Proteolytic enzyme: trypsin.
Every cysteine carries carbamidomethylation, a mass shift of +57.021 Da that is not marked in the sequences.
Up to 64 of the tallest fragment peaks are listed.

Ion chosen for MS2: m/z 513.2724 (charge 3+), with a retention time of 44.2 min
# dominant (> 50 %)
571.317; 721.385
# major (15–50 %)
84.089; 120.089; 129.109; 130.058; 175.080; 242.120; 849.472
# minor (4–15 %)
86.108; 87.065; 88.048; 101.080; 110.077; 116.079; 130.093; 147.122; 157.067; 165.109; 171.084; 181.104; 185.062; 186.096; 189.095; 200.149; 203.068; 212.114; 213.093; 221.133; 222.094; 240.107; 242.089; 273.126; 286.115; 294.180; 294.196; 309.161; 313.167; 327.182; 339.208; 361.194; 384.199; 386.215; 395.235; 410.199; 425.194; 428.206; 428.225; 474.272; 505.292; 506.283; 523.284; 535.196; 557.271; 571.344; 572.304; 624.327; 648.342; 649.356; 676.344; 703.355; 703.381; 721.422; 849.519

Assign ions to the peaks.
294.18 y2 +FK
395.24 y3 +T
523.28 y4 +Q
624.33 y5 +T
721.39 y6 +P
361.19 y6(2+)
849.47 y7 +K
203.07 b2 +DS
703.38 y6-H2O
703.36 y13-NH3(2+)

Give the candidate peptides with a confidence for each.
DSTSANLKPTQTFK
Conf.: 99%

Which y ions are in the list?
y2, y3, y4, y5, y6 and y7.

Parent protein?
Glutamyl-tRNA(Gln) amidotransferase subunit A (gatA, P56114, Helicobacter pylori), residues 211 to 224.

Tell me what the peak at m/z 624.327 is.
The annotation at m/z 624.327 is y5, which stands for the last 5 residues (TQTFK), charge 1+.

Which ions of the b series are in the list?
b2.